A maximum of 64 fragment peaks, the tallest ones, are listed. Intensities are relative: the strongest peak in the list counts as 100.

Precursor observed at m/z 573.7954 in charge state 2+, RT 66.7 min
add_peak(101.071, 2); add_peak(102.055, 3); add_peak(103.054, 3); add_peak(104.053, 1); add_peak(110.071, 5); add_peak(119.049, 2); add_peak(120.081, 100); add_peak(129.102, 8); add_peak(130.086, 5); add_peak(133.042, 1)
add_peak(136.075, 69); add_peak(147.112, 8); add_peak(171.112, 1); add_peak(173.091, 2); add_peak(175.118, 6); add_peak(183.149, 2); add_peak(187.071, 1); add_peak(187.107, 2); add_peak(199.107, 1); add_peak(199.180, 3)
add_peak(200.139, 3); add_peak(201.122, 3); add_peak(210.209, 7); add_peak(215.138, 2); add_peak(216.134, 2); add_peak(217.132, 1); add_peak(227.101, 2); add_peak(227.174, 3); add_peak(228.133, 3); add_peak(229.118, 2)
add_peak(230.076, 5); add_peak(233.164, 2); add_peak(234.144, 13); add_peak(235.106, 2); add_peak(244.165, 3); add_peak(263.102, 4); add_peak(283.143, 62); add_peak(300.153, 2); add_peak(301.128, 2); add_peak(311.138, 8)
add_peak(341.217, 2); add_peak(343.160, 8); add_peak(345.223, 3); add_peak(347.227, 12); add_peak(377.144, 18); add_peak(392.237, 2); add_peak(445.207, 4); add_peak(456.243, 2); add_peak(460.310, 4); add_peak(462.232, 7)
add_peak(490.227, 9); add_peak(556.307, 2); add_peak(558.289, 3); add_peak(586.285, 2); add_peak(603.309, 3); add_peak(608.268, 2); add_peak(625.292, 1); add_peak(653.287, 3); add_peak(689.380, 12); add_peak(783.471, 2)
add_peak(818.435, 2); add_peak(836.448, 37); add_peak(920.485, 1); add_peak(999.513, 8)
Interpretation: FYFDNLLSK
Reliability: 0.99
Mods: none; Formula: C56H79N11O15; Calculated monoisotopic mass: 1145.5757 Da; Explained intensity: 83%; Cleavages seen: 7 of 8; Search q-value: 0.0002; Measured neutral mass: 1145.576 Da
Marked peaks:
120.081 → immonium F
129.102 → y1-18
130.086 → y1-17
136.075 → immonium Y
147.112 → y1
199.180 → int LL-28
200.139 → int NL-28
201.122 → int LS
216.134 → y2-18
227.174 → int LL
228.133 → int NL
230.076 → int DN
234.144 → y2
235.106 → int FD-28
263.102 → int FD
283.143 → a2
311.138 → b2
341.217 → int NLL
343.160 → int DNL
347.227 → y3
377.144 → int FDN
456.243 → int DNLL
460.310 → y4
490.227 → int FDNL
689.380 → y6
818.435 → y7-18
836.448 → y7
999.513 → y8

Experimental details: The sample under study is from Actinia fragacea. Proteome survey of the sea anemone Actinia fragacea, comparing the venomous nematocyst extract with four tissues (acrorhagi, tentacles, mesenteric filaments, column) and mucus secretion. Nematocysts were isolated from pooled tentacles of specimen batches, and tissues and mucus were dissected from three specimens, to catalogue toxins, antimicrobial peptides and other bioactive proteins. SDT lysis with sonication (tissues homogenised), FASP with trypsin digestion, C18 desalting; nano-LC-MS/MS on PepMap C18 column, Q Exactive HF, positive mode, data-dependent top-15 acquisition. The sample: material: nematocysts; extract: SDT buffer protein extract, trypsin digest. The digesting enzyme was trypsin. The peptides were measured on Q Exactive HF.